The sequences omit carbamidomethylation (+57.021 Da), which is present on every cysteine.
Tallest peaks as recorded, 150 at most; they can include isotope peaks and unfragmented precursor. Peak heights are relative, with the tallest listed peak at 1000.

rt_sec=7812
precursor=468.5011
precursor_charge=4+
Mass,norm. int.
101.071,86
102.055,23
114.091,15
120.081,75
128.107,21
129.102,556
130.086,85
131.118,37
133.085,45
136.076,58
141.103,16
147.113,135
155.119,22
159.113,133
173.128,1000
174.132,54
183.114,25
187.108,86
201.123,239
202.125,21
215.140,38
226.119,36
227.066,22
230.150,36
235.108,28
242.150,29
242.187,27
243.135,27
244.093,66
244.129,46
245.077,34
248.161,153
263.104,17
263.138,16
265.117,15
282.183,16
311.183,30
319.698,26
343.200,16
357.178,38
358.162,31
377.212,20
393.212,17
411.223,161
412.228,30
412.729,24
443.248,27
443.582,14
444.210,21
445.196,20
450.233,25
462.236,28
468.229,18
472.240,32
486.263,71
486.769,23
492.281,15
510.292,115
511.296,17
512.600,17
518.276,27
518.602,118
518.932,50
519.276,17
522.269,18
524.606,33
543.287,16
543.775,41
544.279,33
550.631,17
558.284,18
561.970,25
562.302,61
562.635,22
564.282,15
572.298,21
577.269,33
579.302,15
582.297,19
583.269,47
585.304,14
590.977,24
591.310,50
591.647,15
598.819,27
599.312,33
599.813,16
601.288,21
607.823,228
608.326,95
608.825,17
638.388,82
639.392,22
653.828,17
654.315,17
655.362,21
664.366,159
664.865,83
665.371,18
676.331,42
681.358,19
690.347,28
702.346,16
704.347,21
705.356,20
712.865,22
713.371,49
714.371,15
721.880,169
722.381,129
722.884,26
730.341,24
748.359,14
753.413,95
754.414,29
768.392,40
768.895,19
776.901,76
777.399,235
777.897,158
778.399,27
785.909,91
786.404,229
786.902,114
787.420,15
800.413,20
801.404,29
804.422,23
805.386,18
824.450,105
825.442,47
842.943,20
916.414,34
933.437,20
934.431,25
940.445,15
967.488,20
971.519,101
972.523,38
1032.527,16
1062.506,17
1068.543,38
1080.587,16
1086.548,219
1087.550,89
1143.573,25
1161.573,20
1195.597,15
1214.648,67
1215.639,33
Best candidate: VSLQ(+0.98)DIKDFADKVYTK
Confidence: high, 95%
PTMs: deamidation on Q4
Elemental formula: C85H135N19O28
Calculated monoisotopic mass: 1869.9724 Da
Cleavages seen: 15 of 15
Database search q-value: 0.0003
Taxon: Saccharomyces cerevisiae
Observed mass: 1869.975 Da
Order not fixed by the main ion series: none
Assignments:
- 120.081: immonium F
- 129.102: y1-18
- 130.086: y1-17
- 136.076: immonium Y
- 147.113: y1
- 159.113: a2
- 173.128: int SL-28
- 174.132: int SL-28 M+1
- 183.114: int SL-18
- 187.108: b2
- 201.123: int SL
- 202.125: int SL M+1
- 215.140: int LQ(+0.98)-28
- 230.150: y2-18
- 235.108: int DF-28
- 242.187: int IK
- 243.135: int LQ(+0.98)
- 244.129: int KD
- 245.077: int Q(+0.98)D
- 248.161: y2
- 263.104: int DF
- 263.138: int VY
- 265.117: int YT
- 282.183: b3-18
- 311.183: y5-17^2+
- 319.698: y5^2+
- 343.200: int DKV
- 358.162: int LQ(+0.98)D
- 377.212: y6^2+
- 393.212: y3-18
- 411.223: y3
- 412.228: y3 M+1
- 443.248: y11^3+
- 443.582: y11^3+ M+1
- 445.196: int SLQ(+0.98)D
- 462.236: int KDFA
- 472.240: int DIKD
- 486.263: y8^2+
- 486.769: y8^2+ M+1
- 492.281: y4-18
- 510.292: y4
- 511.296: y4 M+1
- 524.606: y13^3+
- 543.775: y9^2+
- 544.279: y9^2+ M+1
- 562.302: y14^3+
- 562.635: y14^3+ M+1
- 591.310: y15^3+
- 591.647: y15^3+ M+1
- 598.819: y10-18^2+
- 599.312: y10-17^2+
- 599.813: y10-17^2+ M+1
- 607.823: y10^2+
- 608.326: y10^2+ M+1
- 608.825: y10^2+ M+2
- 638.388: y5
- 639.392: y5 M+1
- 655.362: y11-18^2+
- 664.366: y11^2+
- 664.865: y11^2+ M+1
- 665.371: y11^2+ M+2
- 681.358: b12^2+
- 713.371: y12-17^2+
- 721.880: y12^2+
- 722.381: y12^2+ M+1
- 722.884: y12^2+ M+2
- 753.413: y6
- 754.414: y6 M+1
- 777.399: y13-18^2+
- 777.897: y13-18^2+ M+1
- 778.399: y13-18^2+ M+2
- 786.404: y13^2+
- 786.902: y13^2+ M+1
- 824.450: y7
- 842.943: y14^2+
- 971.519: y8
- 972.523: y8 M+1
- 1068.543: y9-18
- 1086.548: y9
- 1087.550: y9 M+1
- 1214.648: y10

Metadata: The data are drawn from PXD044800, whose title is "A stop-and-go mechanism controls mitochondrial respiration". The sample material stems from Saccharomyces cerevisiae. Experimental condition: material: mitochondria. The proteins had been digested by trypsin. The instrument was Orbitrap Exploris 480.